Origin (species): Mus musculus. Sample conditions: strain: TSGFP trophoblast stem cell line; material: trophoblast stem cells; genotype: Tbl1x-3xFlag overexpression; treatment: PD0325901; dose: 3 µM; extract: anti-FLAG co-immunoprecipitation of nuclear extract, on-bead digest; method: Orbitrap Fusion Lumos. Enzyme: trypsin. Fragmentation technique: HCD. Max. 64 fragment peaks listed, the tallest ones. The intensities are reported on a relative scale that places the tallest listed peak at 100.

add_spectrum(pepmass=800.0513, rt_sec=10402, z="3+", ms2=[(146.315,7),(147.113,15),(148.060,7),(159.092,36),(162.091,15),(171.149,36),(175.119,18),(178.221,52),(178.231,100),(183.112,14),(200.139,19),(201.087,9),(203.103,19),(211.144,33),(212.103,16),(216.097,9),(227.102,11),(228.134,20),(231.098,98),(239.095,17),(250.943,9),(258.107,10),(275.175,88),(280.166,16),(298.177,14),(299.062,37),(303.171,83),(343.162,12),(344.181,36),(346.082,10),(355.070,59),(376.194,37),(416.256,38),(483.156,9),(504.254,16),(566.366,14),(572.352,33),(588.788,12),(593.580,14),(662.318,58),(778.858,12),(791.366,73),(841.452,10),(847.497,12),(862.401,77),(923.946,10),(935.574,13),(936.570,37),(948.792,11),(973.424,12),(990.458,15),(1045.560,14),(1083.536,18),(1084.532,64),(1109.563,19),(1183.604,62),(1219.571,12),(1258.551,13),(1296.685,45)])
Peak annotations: 231.098 b2; 862.401 y8; 791.366 y7; 1084.532 y20 2+; 662.318 y6; 376.194 y3; 344.181 b3; 203.103 a2; 175.119 y1; 280.166 PLS-H2O internal; 504.254 y4; 990.458 y9; 298.177 PLS internal; 973.424 y9-NH3; 1219.571 y12
ID: TELPLSLYLC[Methylthio]AGTQAESAQSNR
Posterior probability: 0.90
Molecular formula: C100H164N28O36S2
Bond coverage: 10 of 21
Source protein: Glutamate-rich WD repeat-containing protein 1 (Grwd1, Q810D6)
Species: Mus musculus
Observed mass: 2397.132 Da